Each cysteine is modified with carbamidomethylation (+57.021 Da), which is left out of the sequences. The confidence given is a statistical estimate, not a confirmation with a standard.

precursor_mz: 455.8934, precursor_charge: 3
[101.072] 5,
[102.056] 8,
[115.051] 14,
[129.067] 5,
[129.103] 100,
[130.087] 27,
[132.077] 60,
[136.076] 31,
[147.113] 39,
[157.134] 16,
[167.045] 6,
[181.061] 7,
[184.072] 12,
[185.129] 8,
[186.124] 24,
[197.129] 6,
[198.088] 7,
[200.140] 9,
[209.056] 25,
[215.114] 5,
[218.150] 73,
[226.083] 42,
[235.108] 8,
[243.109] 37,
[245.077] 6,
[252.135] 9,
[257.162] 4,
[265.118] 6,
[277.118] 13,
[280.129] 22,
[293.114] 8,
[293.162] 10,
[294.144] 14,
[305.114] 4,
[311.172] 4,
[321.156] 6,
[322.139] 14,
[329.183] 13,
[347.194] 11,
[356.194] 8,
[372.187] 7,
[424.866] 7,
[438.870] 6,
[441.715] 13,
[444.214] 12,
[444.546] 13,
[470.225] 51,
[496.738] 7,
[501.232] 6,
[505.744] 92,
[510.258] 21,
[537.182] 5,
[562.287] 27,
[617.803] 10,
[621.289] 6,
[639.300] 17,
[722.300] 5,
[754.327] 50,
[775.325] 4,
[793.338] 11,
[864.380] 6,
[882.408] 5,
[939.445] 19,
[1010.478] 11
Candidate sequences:
1) NQLAGKDEYEAK (very strong)
Precursor error: +0.8 ppm
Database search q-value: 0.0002
Interpreted peaks: 147.113 = y1 +K | 218.150 = y2 +A | 347.194 = y3 +E | 510.258 = y4 +Y | 639.300 = y5 +E | 754.327 = y6 +D | 441.715 = y7++ +K | 939.445 = y8 +G | 470.225 = y8++ | 1010.478 = y9 +A | 505.744 = y9++ | 562.287 = y10++ +L | 243.109 = b2 +NQ | 356.194 = b3 +L | 129.103 = y1-H2O | 130.087 = y1-NH3 | 200.140 = y2-H2O | 329.183 = y3-H2O | 621.289 = y5-H2O | 496.738 = y9-H2O++ | 617.803 = y11-NH3++ | 226.083 = b2-NH3 | 215.114 = a2 | 129.067 = int AG | 157.134 = int LA-CO | 185.129 = int LA | 186.124 = int GK | 245.077 = int DE | 257.162 = int AGK | 265.118 = int EY-CO | 293.114 = int EY | 372.187 = int AGKD | 537.182 = int DEYE | 101.072 = immonium Q | 102.056 = immonium E | 136.076 = immonium Y

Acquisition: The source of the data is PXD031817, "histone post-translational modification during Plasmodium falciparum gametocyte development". The analysed material came from Plasmodium falciparum 3D7. Sample details: strain: 3D7; material: gametocytes; extract: acid-extracted histones, in-gel digest. The protease here was trypsin. Analysis was carried out on Q Exactive Plus.